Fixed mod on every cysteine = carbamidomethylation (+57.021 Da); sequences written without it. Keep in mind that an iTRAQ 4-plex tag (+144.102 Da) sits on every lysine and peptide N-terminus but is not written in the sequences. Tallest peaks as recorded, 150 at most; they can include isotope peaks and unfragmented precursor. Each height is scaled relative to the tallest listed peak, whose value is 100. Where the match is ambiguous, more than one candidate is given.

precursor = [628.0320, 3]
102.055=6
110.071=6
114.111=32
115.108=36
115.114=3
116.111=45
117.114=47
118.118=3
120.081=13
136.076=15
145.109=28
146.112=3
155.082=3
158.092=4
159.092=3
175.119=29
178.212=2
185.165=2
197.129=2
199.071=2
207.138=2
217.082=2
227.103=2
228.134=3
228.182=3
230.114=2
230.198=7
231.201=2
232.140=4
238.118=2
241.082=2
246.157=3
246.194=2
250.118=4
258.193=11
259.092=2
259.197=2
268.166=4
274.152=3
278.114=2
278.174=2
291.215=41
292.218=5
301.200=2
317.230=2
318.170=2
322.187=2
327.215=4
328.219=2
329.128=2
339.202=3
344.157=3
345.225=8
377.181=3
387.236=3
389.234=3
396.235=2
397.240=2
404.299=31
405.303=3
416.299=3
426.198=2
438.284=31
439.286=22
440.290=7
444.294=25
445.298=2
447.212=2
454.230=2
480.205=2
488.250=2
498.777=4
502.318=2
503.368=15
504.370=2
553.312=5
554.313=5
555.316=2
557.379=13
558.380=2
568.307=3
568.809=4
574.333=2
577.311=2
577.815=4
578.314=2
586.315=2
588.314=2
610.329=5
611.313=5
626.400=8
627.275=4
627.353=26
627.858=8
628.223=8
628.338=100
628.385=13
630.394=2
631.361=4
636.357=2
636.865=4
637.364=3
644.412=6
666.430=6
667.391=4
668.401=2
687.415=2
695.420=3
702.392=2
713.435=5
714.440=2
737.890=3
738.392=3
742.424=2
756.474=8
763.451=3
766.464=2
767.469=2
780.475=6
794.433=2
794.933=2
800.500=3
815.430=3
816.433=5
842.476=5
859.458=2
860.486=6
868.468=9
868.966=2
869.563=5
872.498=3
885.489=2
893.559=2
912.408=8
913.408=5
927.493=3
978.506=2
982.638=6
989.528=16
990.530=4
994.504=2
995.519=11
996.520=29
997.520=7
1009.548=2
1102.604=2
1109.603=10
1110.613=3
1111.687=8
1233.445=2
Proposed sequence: SIVLSSEEINYVIK
Confidence: 0.99
Monoisotopic mass: 1881.0703 Da | Explained intensity: 42% | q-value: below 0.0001 | From protein: Dihydroxyacetone phosphate acyltransferase (Gnpat, P98192) | Taxon: Mus musculus | Residues whose order the peaks leave open: S6-E7
Fragment matches:
102.055: imm(E)
114.111: reporter ion
115.108: reporter ion
115.114: reporter ion
116.111: reporter ion
117.114: reporter ion
118.118: reporter ion 13C
136.076: imm(Y)
145.109: intact tag
146.112: intact tag 13C
232.140: b(1)
291.215: y(1)
292.218: y(1) 13C
317.230: a(2)
327.215: b(2)-H2O
328.219: b(2)-H2O 13C
345.225: b(2)
377.181: internal-NYV
404.299: y(2)
405.303: y(2) 13C
416.299: a(3)
444.294: b(3)
445.298: b(3) 13C
503.368: y(3)
504.370: y(3) 13C
557.379: b(4)
558.380: b(4) 13C
626.400: b(5)-H2O
644.412: b(5)
666.430: y(4)
713.435: b(6)-H2O
714.440: b(6)-H2O 13C
763.451: y(5)-NH3
780.475: y(5)
842.476: b(7)-H2O
860.486: b(7)
893.559: y(6)
989.528: b(8)
990.530: b(8) 13C
1102.604: b(9)

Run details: Origin (species): Mus musculus. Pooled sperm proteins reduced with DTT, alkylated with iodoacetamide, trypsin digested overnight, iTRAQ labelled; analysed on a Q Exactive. Sample details: material: sperm; itraq mix: Cmtm4 knockout and wild type. Protein digestion was performed with trypsin. Instrument: Q Exactive.